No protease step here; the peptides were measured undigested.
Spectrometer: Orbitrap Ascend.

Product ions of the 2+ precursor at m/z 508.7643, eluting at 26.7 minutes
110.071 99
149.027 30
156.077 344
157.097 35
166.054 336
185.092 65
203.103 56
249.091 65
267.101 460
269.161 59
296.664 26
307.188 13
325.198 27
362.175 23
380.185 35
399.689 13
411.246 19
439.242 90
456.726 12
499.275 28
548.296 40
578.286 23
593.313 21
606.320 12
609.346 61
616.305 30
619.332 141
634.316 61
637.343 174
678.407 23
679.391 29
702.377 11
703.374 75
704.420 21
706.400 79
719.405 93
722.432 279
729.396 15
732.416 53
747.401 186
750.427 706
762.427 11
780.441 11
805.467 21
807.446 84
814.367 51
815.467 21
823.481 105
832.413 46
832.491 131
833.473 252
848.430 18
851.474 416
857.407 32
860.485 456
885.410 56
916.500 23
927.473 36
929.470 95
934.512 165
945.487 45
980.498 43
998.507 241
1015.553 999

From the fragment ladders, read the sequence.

A neutral mass of 1015.514 Da follows from the precursor at m/z 508.7643 with charge 2+.

Series: y; read from: C-terminus; start: water plus a proton (19.018):
y1 166.054: +147.036 = M(+15.99)
y2 267.101: +101.047 = T
y3 380.185: +113.084 = L/I
y5 578.286: +198.101 = maybe P + T; order not shown
y7 848.430: +270.144 = maybe N + R; order not shown
y8 945.487: +97.057 = P
The whole peptide (MH+) lies 71.03 above the last y ion, matching A

Starting from a proton (1.007), the b series reads from the N-terminus:
b ion 325.198: +324.191 = a stretch that the mass alone does not identify
b ion 439.242: +114.044 = N
b ion 637.343: +198.101 = maybe P + T; order not shown
b ion 750.427: +113.084 = L/I
b ion 851.474: +101.047 = T
What is left from the last b ion to MH+ less water: 147.04 = M(+15.99)

Given the precursor mass, the b ion at 325.198 and the y ion at 848.430 break bonds that are 156.10 apart: R

So far the sequence reads APRN(198.101 Da)LTM(+15.99), with masses in place of the unread parts. Each L may be isoleucine.

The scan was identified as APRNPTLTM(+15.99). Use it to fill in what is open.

- PT: calculated 198.100, observed 198.101
The peptide's calculated mass is 1015.512 Da.

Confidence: 99%
Assignments: 166.05: y1; 203.10: y2-64; 249.09: y2-18; 267.10: y2; 307.19: b3-18; 325.20: b3; 362.18: y3-18; 380.19: y3; 411.25: a4; 439.24: b4; 578.29: y5; 609.35: a6; 619.33: b6-18; 637.34: b6; 679.39: int PRNPTL; 722.43: a7; 732.42: b7-18; 750.43: b7; 823.48: a8; 848.43: y7; 851.47: b8; 927.47: y8-18; 945.49: y8